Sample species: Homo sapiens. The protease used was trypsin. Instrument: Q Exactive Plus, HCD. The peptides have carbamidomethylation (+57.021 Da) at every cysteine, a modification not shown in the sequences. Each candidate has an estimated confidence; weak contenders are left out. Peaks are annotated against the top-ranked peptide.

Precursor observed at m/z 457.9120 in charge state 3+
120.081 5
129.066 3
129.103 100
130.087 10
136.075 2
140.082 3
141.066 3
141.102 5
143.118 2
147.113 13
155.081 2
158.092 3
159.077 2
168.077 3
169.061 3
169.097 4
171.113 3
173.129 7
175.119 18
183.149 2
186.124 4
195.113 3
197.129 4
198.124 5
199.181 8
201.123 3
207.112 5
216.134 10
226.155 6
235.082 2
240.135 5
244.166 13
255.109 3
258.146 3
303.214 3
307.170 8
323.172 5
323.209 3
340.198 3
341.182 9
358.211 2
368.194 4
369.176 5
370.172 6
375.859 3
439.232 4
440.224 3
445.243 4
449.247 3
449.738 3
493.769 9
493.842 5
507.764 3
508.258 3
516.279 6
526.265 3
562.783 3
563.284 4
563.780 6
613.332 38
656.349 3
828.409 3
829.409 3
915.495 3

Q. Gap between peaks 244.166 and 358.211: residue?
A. That is a gap of 114.045, so it matches asparagine (N) (residue mass 114.043).

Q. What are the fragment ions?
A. 147.113 y1, 244.166 y2, 358.211 y3, 445.243 y4, 516.279 y5, 613.332 y6, 307.170 y6++, 915.495 y9, 493.769 y10++, 507.764 b11++, 129.103 y1-H2O, 130.087 y1-NH3, 226.155 y2-H2O, 340.198 y3-H2O, 341.182 y3-NH3, 449.247 y9-H2O++, 449.738 y9-NH3++, 168.077 b2-H2O, 169.061 b2-NH3, 255.109 b3-H2O, 368.194 b4-H2O, 369.176 b4-NH3, 439.232 b5-H2O, 526.265 b6-H2O, 158.092 a2, 240.135 internal-GSL-H2O, 258.146 internal-GSL, 370.172 internal-PASN

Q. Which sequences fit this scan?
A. QGSLASSKPASNPK (confident, 99%)

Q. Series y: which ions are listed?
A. y1, y2, y3, y4, y5, y6, y9 and y10.